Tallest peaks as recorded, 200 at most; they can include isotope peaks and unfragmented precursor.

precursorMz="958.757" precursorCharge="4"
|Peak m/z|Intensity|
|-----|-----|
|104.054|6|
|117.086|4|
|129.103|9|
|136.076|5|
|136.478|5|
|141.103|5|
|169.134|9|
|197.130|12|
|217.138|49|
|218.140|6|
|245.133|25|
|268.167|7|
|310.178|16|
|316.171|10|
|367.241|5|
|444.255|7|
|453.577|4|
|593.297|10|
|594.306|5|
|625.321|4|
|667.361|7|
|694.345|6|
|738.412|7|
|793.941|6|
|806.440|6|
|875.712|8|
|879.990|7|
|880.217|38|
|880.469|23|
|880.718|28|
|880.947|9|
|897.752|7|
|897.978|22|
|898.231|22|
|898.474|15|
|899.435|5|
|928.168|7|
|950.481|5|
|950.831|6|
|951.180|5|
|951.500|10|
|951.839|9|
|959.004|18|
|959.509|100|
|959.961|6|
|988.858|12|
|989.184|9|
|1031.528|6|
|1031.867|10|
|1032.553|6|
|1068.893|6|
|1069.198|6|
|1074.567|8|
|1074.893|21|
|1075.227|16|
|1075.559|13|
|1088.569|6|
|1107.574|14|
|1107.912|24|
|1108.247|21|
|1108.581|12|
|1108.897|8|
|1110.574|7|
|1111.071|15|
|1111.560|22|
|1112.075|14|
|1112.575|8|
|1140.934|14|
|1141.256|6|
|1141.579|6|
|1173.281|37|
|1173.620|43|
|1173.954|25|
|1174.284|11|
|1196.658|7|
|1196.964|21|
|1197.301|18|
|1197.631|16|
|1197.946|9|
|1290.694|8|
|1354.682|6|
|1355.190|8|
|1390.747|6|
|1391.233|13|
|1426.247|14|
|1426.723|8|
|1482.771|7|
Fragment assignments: 310.178 (y2), 593.297 (y5), 694.345 (y6), 950.831 (y26(3+)), 1031.528 (y28(3+)), 1074.567 (y29(3+)), 1107.574 (y30(3+)), 245.133 (b2), 316.171 (b3), 880.469 (b25(3+)), 129.103 (y1-H2O), 217.138 (a2), 268.167 (int APV), 104.054 (imm M), 136.076 (imm Y), 218.140 (a2 isotope), 1031.867 (y28(3+) isotope), 1074.893 (y29(3+) isotope), 1075.227 (y29(3+) 2nd isotope), 1075.559 (y29(3+) 3rd isotope), 1107.912 (y30(3+) isotope), 1108.247 (y30(3+) 2nd isotope), 1108.581 (y30(3+) 3rd isotope)
Possible sequences:
1. MIAPVVEEIAAEYAGKVQVAKLNVDENQKTPADYK	fairly high
Mods: none; Elemental formula: C170H275N43O55S; Bonds covered: 10 of 34; Source protein: Thioredoxin (SAMN02745219_02295, A0A1M6IDZ2); Location: 58-92; Order taken from the database: M1-I2, P4-V5, E8-I9, A10-D25, E26-K29, P31-D33, Y34-K35

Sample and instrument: Sample organism: Desulfofundulus sp. TPOSR. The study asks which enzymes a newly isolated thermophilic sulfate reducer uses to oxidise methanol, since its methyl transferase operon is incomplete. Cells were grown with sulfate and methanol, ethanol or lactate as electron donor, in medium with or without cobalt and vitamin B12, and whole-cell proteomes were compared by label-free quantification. Conditions of this sample: strain: TPOSR (DSM 110707); genome: GCF_011393055.1; material: cells; treatment: lactate (20 mM) as electron donor; time: mid-exponential phase. Digestion: trypsin. MS instrument: Orbitrap Exploris 480 | fragmentation: HCD.